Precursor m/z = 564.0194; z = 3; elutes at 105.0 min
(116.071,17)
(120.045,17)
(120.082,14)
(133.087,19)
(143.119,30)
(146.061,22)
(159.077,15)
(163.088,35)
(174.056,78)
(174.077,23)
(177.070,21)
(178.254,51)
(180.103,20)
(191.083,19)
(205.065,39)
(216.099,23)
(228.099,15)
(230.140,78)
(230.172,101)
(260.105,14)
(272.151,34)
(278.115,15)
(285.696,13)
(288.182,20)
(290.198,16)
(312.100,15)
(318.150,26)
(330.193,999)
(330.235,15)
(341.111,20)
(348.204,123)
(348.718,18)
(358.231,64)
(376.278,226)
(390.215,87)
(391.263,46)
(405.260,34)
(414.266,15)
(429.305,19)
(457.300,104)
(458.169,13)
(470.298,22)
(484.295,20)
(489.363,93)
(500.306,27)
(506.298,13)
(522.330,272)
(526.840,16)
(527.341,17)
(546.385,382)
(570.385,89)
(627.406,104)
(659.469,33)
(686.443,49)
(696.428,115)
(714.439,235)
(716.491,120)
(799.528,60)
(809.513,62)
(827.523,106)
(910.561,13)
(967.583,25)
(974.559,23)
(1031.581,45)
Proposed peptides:
1) [TMT6plex]-QVLGSLM[Oxidation]GLGLK[TMT6plex], probability 0.99
Measured neutral mass: 1689.036 Da; Order not fixed by the main ion series: none
Fragment assignments:
546.385  y3
714.439  b5
376.278  y1
716.491  y5
696.428  b5-H2O
827.523  b6
627.406  b4
457.300  b2
230.172  intact tag
489.363  y2
570.385  b3
358.231  b1
809.513  b6-H2O
799.528  a6
686.443  a5
1031.581  b8
205.065  int M[Oxidation]G
659.469  y4
318.150  int LM[Oxidation]G
967.583  b8-CH4SO
974.559  b7
177.070  int M[Oxidation]G-CO
429.305  a2
330.235  y4²⁺
910.561  b7-CH4SO

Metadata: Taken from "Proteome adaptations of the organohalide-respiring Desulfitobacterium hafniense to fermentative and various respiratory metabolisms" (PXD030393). The sample was prepared from Desulfitobacterium hafniense DCB-2. Experimental condition: strain: DCB-2; material: cells; extract: OFF-Gel peptide fraction; fraction: 12. Cleavage enzyme: trypsin. MS instrument: Orbitrap Fusion Lumos | fragmentation: HCD.